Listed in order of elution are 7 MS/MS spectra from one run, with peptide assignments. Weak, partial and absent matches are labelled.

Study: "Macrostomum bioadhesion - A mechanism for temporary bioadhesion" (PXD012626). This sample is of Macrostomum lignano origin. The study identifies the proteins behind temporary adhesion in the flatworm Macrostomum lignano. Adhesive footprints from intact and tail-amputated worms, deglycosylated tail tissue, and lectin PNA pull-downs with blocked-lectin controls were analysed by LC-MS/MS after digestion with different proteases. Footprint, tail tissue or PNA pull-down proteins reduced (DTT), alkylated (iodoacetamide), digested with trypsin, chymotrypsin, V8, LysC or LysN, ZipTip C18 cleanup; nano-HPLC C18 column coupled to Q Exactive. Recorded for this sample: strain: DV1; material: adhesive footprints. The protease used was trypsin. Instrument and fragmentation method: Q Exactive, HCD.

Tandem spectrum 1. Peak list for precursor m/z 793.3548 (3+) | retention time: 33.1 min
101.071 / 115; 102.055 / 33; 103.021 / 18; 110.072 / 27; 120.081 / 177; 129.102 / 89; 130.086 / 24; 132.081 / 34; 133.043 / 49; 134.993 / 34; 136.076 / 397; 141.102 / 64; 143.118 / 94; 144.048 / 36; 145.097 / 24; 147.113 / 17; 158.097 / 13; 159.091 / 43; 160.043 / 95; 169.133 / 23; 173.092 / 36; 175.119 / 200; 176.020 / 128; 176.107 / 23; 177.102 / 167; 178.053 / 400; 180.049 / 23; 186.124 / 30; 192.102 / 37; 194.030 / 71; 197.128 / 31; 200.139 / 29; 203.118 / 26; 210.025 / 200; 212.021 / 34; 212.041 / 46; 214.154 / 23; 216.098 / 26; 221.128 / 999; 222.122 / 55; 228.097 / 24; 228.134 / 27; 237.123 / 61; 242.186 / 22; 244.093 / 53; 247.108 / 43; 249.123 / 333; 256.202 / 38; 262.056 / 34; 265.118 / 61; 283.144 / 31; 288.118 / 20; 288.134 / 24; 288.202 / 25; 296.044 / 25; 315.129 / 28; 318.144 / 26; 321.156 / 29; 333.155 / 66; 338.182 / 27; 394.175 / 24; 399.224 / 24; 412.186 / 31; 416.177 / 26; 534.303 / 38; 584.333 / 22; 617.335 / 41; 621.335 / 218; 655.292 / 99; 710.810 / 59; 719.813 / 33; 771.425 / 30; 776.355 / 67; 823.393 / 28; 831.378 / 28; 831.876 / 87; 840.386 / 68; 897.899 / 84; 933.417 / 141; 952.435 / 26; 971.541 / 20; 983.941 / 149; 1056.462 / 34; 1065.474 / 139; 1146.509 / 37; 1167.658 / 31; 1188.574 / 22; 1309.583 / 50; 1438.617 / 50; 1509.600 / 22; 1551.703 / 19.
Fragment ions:
y1: 175.119
y2: 338.182
y4: 534.303
y5: 621.335
y7: 823.393
y8: 952.435
y9: 1146.509
y10: 1309.583
y10^2+: 655.292
y11: 1438.617
y11^2+: 719.813
y12: 1551.703
y12^2+: 776.355
y13^2+: 840.386
y14^2+: 897.899
y15^2+: 933.417
y16^2+: 983.941
y17^2+: 1065.474
b2: 249.123
b3: 412.186
y2-NH3: 321.156
y11-H2O^2+: 710.810
y13-H2O^2+: 831.378
y13-NH3^2+: 831.876
y17-H2O^2+: 1056.462
b3-H2O: 394.175
a2: 221.128
int. TA-CO: 145.097
int. PV-CO: 169.133
int. TA: 173.092
int. PV: 197.128
int. DQ-CO: 216.098
int. YT-CO: 237.123
int. DQ: 244.093
int. YT-H2O: 247.108
int. YT: 265.118
int. TAD: 288.118
int. ADQ: 315.129
int. TADQ: 416.177
imm(Q): 101.071
imm(E): 102.055
imm(H): 110.072
imm(F): 120.081
imm(Y): 136.076
Peptide: TFYTADQIEYH[+57.0215]ESDSPVYR
Posterior probability: 90%
Molecular formula: C106H148N26O37; Theoretical neutral mass: 2377.0499 Da; Share of listed intensity explained: 64%; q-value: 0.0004

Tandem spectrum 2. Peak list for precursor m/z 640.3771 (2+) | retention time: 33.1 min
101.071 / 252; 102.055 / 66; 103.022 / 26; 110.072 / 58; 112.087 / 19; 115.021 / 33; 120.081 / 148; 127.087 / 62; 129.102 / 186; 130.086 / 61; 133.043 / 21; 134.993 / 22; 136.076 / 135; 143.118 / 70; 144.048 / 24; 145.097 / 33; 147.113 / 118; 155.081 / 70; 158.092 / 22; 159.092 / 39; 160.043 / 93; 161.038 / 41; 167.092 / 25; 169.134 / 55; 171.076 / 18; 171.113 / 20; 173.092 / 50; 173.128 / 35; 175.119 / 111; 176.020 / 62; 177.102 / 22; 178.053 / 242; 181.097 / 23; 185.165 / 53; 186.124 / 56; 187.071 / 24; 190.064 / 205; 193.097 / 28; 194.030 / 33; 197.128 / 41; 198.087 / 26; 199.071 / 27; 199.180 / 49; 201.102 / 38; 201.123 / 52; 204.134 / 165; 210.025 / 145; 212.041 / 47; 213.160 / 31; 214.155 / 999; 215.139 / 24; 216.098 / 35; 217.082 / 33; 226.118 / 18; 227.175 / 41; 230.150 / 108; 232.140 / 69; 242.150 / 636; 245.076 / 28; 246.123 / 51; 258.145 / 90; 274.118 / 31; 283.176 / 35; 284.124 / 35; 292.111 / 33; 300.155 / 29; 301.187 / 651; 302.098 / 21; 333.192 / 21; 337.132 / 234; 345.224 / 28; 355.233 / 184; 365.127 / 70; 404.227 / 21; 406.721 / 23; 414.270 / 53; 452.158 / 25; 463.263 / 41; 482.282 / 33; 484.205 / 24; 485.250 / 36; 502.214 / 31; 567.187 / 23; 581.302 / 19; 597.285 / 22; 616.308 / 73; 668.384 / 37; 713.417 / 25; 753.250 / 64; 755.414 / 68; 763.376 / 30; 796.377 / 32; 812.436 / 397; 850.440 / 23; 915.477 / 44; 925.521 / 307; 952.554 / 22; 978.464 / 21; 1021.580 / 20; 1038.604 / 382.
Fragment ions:
y1: 175.119
y2: 232.140
y3: 345.224
y4: 482.282
y6: 668.384
y7: 755.414
y8: 812.436
y8^2+: 406.721
y9: 925.521
y9^2+: 463.263
y10: 1038.604
b2: 242.150
b3: 355.233
y1-NH3: 158.092
y10-NH3: 1021.580
a1: 101.071
a2: 214.155
int. LG-CO: 143.118
int. LG: 171.113
int. II-CO: 199.180
int. II: 227.175
int. LGS: 258.145
imm(H): 110.072
imm(R-NH3): 112.087
Peptide: [+57.0215]-AIILGSSVHIGR
Posterior probability: 50%

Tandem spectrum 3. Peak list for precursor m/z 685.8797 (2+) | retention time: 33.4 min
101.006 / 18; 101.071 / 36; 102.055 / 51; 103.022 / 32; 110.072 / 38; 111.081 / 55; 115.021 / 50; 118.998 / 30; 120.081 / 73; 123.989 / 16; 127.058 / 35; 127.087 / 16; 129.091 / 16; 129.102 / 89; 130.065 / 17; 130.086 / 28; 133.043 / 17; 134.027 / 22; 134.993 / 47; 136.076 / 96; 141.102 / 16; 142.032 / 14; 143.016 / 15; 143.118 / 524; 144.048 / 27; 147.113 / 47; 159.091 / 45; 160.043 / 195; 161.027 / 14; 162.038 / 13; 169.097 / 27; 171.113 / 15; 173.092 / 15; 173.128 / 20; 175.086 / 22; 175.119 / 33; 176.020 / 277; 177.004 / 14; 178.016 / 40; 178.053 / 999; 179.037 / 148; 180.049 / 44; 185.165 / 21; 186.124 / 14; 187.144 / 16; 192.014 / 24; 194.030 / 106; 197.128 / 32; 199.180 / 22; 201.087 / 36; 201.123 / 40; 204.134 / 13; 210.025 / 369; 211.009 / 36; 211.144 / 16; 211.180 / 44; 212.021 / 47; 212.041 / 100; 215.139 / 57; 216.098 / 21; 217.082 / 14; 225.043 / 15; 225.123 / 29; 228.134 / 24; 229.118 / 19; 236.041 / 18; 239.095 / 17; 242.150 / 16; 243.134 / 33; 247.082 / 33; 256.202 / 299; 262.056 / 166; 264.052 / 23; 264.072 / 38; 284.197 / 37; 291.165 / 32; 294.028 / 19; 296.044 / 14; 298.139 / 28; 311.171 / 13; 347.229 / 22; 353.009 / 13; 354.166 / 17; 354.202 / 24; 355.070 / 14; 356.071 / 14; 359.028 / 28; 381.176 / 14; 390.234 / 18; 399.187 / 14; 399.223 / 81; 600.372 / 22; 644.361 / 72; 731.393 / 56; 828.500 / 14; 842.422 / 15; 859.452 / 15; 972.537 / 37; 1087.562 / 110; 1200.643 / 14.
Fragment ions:
y1: 147.113
y3: 347.229
y6: 644.361
y7: 731.393
y8: 859.452
y9: 972.537
y10: 1087.562
y11: 1200.643
b1: 171.113
b2: 284.197
b3: 399.223
y1-H2O: 129.102
y1-NH3: 130.086
y8-NH3: 842.422
a1: 143.118
a2: 256.202
int. PAE: 298.139
int. PAET: 399.187
imm(Q): 101.071
imm(E): 102.055
Peptide: [+57.0215]-LIDLQSPAETVK
Posterior probability: 75%

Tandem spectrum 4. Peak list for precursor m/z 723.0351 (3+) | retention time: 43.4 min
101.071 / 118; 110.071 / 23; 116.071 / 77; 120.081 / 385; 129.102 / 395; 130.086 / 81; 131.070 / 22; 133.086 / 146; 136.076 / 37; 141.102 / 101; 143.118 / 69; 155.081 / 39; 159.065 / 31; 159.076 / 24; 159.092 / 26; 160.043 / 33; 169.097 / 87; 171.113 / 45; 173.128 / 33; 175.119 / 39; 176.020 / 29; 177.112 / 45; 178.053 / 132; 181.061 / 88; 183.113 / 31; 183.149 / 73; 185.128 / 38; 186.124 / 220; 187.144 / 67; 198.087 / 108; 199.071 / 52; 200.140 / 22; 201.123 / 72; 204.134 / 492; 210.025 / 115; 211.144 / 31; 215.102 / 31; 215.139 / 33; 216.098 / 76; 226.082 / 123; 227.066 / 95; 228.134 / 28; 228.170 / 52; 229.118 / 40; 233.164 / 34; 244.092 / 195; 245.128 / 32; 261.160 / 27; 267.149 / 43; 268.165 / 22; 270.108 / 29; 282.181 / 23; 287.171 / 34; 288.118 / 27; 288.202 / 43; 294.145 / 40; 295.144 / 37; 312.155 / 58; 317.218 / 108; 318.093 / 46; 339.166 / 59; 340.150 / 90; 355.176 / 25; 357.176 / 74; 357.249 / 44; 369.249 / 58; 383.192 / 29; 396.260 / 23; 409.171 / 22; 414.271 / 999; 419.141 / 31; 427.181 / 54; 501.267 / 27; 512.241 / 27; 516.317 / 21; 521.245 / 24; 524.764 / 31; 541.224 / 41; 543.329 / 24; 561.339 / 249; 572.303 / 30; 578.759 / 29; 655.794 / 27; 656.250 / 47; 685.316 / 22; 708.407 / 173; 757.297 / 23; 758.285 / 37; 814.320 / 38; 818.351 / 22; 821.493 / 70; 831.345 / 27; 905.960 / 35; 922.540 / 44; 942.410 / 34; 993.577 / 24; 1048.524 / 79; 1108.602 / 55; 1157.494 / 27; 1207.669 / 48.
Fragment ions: no assignments
Peptide: unassigned

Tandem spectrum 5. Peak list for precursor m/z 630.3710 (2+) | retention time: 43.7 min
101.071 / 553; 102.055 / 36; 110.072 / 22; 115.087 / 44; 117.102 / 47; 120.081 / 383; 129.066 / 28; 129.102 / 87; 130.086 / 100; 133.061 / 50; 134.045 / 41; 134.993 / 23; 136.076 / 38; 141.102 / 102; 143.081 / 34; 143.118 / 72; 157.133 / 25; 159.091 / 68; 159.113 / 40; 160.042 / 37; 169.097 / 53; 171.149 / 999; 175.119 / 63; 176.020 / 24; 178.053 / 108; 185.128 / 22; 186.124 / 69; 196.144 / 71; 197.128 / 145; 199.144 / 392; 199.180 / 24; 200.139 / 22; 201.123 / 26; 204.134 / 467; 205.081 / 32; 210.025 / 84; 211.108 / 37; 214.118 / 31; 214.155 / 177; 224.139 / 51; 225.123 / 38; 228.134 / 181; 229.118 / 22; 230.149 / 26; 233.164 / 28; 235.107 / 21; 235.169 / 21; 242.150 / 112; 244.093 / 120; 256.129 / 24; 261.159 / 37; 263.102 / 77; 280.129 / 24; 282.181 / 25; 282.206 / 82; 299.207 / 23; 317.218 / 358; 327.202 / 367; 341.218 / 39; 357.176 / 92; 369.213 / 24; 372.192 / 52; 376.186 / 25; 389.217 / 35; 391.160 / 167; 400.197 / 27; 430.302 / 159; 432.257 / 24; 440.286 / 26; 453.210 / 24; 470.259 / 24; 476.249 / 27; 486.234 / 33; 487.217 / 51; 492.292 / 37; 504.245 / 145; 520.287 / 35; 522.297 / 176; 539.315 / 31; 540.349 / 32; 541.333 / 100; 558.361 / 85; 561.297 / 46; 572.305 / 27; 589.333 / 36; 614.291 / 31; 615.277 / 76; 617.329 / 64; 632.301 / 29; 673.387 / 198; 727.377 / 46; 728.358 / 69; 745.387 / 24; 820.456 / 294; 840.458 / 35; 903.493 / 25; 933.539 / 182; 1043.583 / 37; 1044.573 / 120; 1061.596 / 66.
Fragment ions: no assignments
Peptide: unassigned

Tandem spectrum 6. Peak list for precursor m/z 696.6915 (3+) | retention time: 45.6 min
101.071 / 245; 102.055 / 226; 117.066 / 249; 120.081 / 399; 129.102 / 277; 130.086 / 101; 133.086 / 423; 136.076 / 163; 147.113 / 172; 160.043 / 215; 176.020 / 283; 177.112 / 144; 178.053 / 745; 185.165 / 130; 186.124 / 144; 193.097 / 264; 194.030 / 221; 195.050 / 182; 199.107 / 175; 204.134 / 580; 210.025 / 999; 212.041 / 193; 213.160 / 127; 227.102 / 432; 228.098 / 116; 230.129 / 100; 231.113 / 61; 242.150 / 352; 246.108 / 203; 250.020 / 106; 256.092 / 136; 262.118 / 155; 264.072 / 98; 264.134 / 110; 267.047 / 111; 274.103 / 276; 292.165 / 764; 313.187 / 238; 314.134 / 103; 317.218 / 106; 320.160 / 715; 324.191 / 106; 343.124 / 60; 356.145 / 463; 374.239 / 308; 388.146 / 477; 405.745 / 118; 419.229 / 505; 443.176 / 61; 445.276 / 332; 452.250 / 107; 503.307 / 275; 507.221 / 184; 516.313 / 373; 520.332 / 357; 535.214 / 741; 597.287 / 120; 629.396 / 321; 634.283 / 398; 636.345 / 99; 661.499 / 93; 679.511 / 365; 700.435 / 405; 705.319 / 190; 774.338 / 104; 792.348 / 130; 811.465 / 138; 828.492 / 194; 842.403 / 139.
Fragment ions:
y1: 147.113
y2: 204.134
y3: 317.218
y4: 374.239
y5: 445.276
y6: 516.313
y7: 629.396
y8: 700.435
y9: 828.492
b2: 274.103
b3: 388.146
b4: 535.214
b5: 634.283
b6: 705.319
b7: 792.348
y1-H2O: 129.102
y1-NH3: 130.086
y2-H2O: 186.124
y9-NH3: 811.465
b2-H2O: 256.092
b7-H2O: 774.338
a1: 117.066
a2: 246.108
a4: 507.221
int. AGI: 242.150
int. LQA: 313.187
int. SPE: 314.134
int. PEE: 356.145
int. SPEE: 443.176
int. PEELQ: 597.287
imm(Q): 101.071
imm(E): 102.055
imm(F): 120.081
Peptide: [+57.0215]-SENFVASPEELQALAAGIGK
Posterior probability: 75%

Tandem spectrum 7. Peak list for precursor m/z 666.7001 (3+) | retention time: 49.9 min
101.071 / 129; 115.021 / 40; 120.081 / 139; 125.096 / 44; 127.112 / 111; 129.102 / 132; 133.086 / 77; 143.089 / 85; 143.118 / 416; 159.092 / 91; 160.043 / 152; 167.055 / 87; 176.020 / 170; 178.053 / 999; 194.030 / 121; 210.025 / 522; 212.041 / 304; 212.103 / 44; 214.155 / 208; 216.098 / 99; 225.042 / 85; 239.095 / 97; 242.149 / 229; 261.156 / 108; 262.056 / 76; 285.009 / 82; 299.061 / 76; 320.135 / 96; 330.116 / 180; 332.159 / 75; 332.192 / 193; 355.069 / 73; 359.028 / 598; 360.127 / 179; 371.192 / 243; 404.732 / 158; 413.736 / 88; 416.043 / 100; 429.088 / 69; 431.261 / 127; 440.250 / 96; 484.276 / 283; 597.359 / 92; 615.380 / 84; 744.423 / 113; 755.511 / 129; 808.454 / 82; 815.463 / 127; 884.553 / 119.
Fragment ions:
y2: 261.156
y3: 332.192
y4: 431.261
y6: 615.380
y7: 744.423
y8: 815.463
b2: 242.149
b3: 371.192
b4: 484.276
b5: 597.359
y1-H2O: 129.102
b7-H2O: 808.454
a1: 143.118
a2: 214.155
imm(Q): 101.071
Peptide: [+57.0215]-LAELLQTAASQAEALVANK
Posterior probability: 70%